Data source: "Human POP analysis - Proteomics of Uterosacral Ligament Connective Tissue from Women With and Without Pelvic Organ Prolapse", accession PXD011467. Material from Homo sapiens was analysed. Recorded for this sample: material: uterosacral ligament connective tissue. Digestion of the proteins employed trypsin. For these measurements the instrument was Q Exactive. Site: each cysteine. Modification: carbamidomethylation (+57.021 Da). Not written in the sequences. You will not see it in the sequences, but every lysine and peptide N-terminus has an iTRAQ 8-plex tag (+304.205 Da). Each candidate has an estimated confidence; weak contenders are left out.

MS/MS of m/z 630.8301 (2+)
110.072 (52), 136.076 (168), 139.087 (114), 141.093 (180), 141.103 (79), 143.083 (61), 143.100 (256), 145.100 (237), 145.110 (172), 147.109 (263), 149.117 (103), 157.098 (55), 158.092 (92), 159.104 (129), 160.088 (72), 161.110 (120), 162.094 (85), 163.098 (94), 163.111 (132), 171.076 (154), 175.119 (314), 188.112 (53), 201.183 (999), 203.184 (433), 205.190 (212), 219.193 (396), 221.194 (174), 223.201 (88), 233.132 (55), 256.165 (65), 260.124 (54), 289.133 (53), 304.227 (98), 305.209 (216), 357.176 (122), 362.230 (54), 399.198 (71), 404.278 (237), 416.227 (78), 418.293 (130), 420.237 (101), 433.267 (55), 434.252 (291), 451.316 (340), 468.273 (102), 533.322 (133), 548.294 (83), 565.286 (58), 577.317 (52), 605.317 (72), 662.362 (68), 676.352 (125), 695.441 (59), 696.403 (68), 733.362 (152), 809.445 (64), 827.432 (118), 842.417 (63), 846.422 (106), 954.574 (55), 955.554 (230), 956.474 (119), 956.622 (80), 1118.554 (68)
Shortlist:
* ESYSALMR | high
PTMs: only the fixed ones | Molecular formula: C47[13C]7H89N14[15N]O17S | Error: -2.4 ppm | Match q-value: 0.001 | Protein: Plectin (PLEC, Q15149) | Location: 793-800 | Residues the ladder does not order: S2-Y3, S4-A5, L6-M7
Assigned peaks: 136.076 -> immonium Y, 158.092 -> y1-NH3, 175.119 -> y1, 289.133 -> y2-NH3, 434.252 -> b1, 577.317 -> y5, 842.417 -> b5